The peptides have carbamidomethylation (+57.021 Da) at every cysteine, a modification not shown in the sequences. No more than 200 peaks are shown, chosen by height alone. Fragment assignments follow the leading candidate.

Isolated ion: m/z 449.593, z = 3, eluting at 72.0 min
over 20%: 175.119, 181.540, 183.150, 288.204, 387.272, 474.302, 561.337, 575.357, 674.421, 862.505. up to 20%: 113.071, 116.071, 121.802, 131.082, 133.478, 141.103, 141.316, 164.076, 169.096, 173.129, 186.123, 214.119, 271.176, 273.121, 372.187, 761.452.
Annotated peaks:
y(5)	561.337
y(4)	474.302
y(1)	175.119
y(6)	674.421
y(3)	387.272
y(8)	862.505
y(2)	288.204
y(7)	761.452
b(4)	372.187
int(NV)	214.119
int(NV-CO)	186.123
y(2)-NH3	271.176
b(3)	273.121
a(2)	131.082
Shortlist:
* GTNVITSLSSVLR - 99%
Bonds covered: 10 of 12
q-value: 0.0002
Taxon: Mus musculus
Order not fixed by the main ion series: G1-N3

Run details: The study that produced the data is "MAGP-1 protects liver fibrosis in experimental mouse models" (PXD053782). The material is from Mus musculus. The protease here was trypsin. Peptides were fragmented with HCD and the spectra were recorded on LTQ Orbitrap Elite.